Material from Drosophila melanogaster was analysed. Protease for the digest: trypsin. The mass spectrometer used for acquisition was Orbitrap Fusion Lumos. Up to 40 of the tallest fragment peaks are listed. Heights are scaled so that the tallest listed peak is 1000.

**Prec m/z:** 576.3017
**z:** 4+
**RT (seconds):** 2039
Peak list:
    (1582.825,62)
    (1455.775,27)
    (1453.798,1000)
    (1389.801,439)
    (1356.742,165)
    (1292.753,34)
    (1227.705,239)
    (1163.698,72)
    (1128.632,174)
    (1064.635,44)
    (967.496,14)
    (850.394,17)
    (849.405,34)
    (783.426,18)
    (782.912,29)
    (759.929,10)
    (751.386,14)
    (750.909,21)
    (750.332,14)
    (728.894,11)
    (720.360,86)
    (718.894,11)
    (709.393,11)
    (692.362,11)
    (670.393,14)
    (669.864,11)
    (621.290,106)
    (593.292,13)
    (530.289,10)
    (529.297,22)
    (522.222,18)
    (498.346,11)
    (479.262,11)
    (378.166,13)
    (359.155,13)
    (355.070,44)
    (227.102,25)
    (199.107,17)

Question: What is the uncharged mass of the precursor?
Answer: The value is 2301.178 Da, the product of (m/z − 1.00728) and 4.

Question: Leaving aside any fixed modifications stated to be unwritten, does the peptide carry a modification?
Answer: Reportable modification: yes; oxidation on M13.

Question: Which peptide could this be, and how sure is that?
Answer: DKDYVVEPEVAQM[+15.9949]QRPIIR
Confidence in the match: 0.99

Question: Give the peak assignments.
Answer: {"y4": 498.346, "y8^2+": 529.297, "y9": 1128.632, "y10": 1227.705, "y11": 1356.742, "y12": 1453.798, "y13": 1582.825, "b3": 359.155, "b4": 522.222, "b5": 621.290, "b6": 720.360, "b7": 849.405, "y9-CH4SO": 1064.635, "y10-CH4SO": 1163.698, "y11-CH4SO": 1292.753, "y11-H2O^2+": 669.864, "y12-CH4SO": 1389.801, "y12-NH3^2+": 718.894, "y13-H2O^2+": 782.912, "b2-NH3": 227.102, "a5": 593.292, "a6": 692.362, "internal DYV": 378.166}

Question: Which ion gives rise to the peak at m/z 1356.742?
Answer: The annotation at m/z 1356.742 is y11, which stands for the last 11 residues (EVAQMQRPIIR), charge 1+.

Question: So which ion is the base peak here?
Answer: The ion observed at m/z 1453.798 is y12. It represents the last 12 residues (PEVAQMQRPIIR), charge 1+.

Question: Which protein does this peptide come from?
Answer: LP18708p (nocte, Q9W2U7), residues 533 to 551.